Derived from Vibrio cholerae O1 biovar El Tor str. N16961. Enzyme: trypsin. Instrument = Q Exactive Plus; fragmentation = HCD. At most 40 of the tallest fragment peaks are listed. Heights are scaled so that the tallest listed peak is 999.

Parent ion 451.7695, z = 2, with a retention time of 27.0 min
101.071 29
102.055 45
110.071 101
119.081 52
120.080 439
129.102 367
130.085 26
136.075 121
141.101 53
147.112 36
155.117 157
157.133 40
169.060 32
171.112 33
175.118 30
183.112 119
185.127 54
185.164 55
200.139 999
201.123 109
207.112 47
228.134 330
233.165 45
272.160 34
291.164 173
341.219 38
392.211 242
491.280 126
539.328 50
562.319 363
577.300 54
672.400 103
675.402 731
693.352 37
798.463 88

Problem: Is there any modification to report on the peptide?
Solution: The answer is no.

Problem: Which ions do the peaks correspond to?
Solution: [(200.139, "a2"), (675.402, "y7"), (129.102, "y1-H2O"), (562.319, "y6"), (228.134, "b2"), (392.211, "y4"), (291.164, "y3"), (491.280, "y5"), (183.112, "internal VT-H2O"), (201.123, "internal VT"), (185.127, "internal IA"), (157.133, "internal IA-CO"), (341.219, "b3"), (147.112, "y1"), (272.160, "internal AVT"), (171.112, "internal AV"), (130.085, "y1-NH3")]

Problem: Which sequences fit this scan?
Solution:
1. NIIAVTSGK - 99%